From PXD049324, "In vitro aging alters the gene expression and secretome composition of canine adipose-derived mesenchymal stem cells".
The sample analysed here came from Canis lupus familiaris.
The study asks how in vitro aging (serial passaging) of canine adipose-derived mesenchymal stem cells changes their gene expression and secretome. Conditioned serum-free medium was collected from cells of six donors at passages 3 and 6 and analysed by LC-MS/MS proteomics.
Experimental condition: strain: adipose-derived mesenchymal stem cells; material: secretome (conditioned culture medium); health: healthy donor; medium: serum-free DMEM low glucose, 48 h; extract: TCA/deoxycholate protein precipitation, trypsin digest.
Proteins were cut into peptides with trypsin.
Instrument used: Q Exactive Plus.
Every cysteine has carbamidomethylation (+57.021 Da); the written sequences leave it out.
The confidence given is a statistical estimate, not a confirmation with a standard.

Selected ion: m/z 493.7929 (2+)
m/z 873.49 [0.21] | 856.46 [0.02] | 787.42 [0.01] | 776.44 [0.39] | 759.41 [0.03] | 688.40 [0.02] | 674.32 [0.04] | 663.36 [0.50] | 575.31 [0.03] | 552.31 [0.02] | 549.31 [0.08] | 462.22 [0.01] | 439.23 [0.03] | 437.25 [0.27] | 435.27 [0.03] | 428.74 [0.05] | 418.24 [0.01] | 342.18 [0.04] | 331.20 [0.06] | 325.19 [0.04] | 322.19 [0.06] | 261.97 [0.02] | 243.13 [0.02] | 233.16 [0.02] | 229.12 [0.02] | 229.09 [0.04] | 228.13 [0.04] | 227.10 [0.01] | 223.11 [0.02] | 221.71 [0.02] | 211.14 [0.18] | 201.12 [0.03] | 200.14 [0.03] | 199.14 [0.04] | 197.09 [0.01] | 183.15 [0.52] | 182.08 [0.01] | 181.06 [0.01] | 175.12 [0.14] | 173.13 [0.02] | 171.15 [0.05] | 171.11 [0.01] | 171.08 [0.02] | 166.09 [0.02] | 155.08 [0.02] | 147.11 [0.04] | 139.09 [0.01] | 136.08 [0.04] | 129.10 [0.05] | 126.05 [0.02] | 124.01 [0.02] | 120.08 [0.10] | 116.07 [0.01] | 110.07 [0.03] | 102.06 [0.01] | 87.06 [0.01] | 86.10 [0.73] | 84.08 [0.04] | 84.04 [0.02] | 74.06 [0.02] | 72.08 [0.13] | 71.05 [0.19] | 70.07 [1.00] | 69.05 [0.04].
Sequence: IPLNNIFR
Confidence: 99%
Modifications: none
Calculated mass: 985.5709 Da
Intensity explained: 79%
Backbone bonds with an ion: 7 of 7
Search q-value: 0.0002
Observed mass: 985.571 Da
Residues the ladder does not order: none
Ions assigned: 70.07 -> P immonium | 86.10 -> L/I immonium | 87.06 -> N immonium | 120.08 -> F immonium | 175.12 -> y1 | 183.15 -> a2 | 200.14 -> internal LN-CO | 211.14 -> b2 | 228.13 -> internal LN | 229.09 -> internal NN | 322.19 -> y2 | 325.19 -> internal PLN | 342.18 -> internal LNN | 428.74 -> y7-NH3++ | 435.27 -> y3 | 437.25 -> y7++ | 439.23 -> internal PLNN | 549.31 -> y4 | 552.31 -> b5 | 663.36 -> y5 | 759.41 -> y6-NH3 | 776.44 -> y6 | 856.46 -> y7-NH3 | 873.49 -> y7